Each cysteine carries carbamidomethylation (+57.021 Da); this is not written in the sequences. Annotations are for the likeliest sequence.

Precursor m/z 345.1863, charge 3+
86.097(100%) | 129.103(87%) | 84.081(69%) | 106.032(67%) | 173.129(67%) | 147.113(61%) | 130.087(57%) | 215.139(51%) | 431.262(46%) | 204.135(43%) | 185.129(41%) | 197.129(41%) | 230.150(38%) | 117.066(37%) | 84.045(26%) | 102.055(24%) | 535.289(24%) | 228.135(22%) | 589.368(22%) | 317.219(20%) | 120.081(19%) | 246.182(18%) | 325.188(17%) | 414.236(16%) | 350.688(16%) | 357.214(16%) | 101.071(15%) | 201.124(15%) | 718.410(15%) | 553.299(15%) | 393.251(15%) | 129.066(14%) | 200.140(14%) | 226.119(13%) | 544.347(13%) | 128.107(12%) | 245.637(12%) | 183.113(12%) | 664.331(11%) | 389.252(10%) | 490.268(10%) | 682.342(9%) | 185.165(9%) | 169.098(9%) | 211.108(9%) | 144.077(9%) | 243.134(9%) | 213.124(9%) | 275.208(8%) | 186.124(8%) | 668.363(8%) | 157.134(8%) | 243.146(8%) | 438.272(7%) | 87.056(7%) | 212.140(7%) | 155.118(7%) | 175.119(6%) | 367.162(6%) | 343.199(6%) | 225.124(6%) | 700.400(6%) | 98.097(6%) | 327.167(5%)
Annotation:
  147.113 y1 +K
  275.208 y2 +K
  389.252 y3 +N
  718.410 y6 +TDL
  201.124 b2 +LS
  129.103 y1-H2O
  130.087 y1-NH3
  700.400 y6-H2O
  183.113 b2-H2O
  173.129 a2
  84.081 immonium K-NH3
  86.097 immonium L/I
  87.056 immonium N
Top candidate: LSN[Deamidated]TDLNKK (high, 85%); or something unlisted (very low, 15%)
Chemical formula: C43H76N12O17
Monoisotopic mass: 1032.5451 Da
Mass error: -7.8 ppm
Cleavages seen: 5 of 8
Order not fixed by the main ion series: L1-S2, T4-L6

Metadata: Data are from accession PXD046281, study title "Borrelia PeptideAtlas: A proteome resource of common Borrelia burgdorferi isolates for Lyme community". The sample material stems from Borreliella burgdorferi. Sample conditions: run type: fraction series; strain: B31-5A4; extract: total proteome, high pH reversed-phase fractionation; fraction: fraction 11.